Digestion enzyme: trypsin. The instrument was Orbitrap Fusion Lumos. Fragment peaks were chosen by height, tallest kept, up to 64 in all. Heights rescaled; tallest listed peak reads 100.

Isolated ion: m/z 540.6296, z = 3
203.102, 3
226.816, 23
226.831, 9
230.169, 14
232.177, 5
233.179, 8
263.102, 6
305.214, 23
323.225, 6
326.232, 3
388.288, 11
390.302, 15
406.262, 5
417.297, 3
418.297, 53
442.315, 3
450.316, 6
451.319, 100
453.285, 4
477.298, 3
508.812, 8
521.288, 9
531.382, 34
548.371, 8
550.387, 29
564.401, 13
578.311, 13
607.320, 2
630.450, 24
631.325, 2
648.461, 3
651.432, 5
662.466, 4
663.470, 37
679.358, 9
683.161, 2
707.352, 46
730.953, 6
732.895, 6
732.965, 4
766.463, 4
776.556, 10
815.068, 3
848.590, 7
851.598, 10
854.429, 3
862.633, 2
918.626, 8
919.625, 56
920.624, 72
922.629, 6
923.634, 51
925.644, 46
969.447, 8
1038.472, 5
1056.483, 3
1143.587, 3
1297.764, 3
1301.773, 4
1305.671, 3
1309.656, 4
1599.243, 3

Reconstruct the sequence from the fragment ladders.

The precursor is at m/z 540.6296, its charge is 3+, and its neutral mass is 1618.867 Da.

We read the y series from the C-terminus, starting from water plus a proton (19.018):
y1 451.319: +432.301 = K(+304.21)
y2 564.401: +113.082 = L/I
y3 651.432: +87.031 = S
y4 766.463: +115.031 = D
Spacing between the final y ion and MH+: 853.41 = a stretch that the mass alone does not identify

b series, N-terminal residue first, counted from a proton (1.007):
b1 406.262: +405.255 = T with the terminal +304.21
b2 521.288: +115.026 = perhaps D
b3 578.311: +57.023 = G
b4 707.352: +129.041 = E
b6 969.447: +262.095 = a gap consistent with D + F, or M + M
b7 1056.483: +87.036 = S
The whole peptide (MH+ - H2O) lies 545.38 above the last b ion, matching a gap consistent with K(+304.21) + L/I

Given the precursor mass, the b ion at 707.352 and the y ion at 766.463 break bonds that are 147.07 apart: F

Putting the steps together: [+304.2071]-T[115.026]GEFDSLK[+304.2071]. This is not a full sequence. Mass does not tell L from I, so L stands for either.

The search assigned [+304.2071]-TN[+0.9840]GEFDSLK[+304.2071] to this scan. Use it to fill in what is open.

N[+0.9840] accounts for the 115.026 gap (calc. 115.027).
Peptide mass: 1618.870 Da (calculated).

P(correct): 99%
Interpreted peaks: [(305.214, "intact tag"), (406.262, "b1"), (451.319, "y1"), (521.288, "b2"), (564.401, "y2"), (578.311, "b3"), (651.432, "y3"), (679.358, "a4"), (707.352, "b4"), (766.463, "y4"), (969.447, "b6"), (1038.472, "b7-H2O"), (1056.483, "b7")]